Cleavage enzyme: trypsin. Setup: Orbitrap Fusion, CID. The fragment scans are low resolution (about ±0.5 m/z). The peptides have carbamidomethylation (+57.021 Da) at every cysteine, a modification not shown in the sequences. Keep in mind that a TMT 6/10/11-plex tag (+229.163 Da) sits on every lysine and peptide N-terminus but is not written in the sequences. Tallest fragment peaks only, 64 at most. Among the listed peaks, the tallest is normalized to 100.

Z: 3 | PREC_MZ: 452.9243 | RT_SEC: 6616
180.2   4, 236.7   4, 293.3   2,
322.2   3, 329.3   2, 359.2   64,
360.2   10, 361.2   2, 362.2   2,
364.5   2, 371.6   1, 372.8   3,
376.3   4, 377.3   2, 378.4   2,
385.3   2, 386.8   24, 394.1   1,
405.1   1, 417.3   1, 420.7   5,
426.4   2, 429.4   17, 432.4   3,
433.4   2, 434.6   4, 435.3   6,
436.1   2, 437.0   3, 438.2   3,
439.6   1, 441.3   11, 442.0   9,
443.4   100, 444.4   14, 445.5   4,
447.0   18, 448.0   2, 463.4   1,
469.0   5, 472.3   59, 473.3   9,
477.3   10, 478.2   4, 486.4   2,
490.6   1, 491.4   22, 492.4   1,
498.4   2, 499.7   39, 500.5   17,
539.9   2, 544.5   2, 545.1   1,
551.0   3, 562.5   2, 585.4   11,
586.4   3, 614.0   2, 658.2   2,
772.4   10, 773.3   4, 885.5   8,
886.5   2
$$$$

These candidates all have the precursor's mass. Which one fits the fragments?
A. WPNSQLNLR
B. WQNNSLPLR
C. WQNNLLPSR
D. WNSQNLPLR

The answer is C. The number of matched b and y ions is 1 for A, 7 for B, 10 for C and 2 for D.

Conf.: 99%
Annotated peaks: 180.2 y3++, 236.7 y4++, 359.2 y3, 360.2 y3 13C, 386.8 b4++, 443.4 b5++, 447.0 prec-H2O+++, 472.3 y4, 473.3 y4 13C, 499.7 b6++, 585.4 y5, 586.4 y5 13C, 772.4 b4, 773.3 b4 13C, 885.5 b5, 886.5 b5 13C